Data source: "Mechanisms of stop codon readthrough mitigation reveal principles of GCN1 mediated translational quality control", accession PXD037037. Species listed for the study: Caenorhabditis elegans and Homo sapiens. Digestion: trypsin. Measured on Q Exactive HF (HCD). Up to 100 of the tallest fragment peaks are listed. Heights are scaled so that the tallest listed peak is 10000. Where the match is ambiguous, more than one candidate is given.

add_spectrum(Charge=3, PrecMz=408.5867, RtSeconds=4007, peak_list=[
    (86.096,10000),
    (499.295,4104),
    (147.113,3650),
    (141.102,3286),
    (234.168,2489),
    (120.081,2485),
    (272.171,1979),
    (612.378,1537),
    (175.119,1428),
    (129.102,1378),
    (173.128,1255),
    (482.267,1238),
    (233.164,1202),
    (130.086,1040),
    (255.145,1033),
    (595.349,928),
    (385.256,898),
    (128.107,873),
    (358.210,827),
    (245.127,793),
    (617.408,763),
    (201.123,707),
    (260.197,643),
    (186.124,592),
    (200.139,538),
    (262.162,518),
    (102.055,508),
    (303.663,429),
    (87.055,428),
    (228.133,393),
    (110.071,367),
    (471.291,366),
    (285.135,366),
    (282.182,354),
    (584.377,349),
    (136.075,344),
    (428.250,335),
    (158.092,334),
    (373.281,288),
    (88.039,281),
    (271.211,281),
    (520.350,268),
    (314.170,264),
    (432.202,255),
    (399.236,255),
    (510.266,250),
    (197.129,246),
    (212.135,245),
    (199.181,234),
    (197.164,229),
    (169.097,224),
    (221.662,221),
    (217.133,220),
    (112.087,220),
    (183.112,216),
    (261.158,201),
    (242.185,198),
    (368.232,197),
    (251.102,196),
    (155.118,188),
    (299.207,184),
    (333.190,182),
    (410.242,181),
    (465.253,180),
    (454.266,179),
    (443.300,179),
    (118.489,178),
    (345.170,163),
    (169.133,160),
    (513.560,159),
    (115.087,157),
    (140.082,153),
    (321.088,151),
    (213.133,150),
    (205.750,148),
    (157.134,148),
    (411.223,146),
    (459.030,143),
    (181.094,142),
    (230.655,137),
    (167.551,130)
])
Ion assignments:
y1+ +R: 175.119
y2+ +P: 272.171
y3+ +L: 385.256
b2+ +K(+57.02)I: 299.207
b3+ +E: 428.250
b5+ +AL: 612.378
y1-NH3+: 158.092
y2-NH3+: 255.145
y3-NH3+: 368.232
y8-H2O++: 454.266
b2-NH3+: 282.182
b2-H2O++: 141.102
b3-H2O+: 410.242
b3-NH3+: 411.223
b4-NH3+: 482.267
b5-NH3+: 595.349
a2+: 271.211
a5+: 584.377
int LN-CO: 200.139
int LN: 228.133
int IEA: 314.170
imm(L/I): 86.096
imm(N): 87.055
imm(E): 102.055
imm(R-NH3): 112.087
Interpretation: K(+57.02)IEALLNLPR, probability 70%; (+57.02)-KIEALLNLPR, probability 15%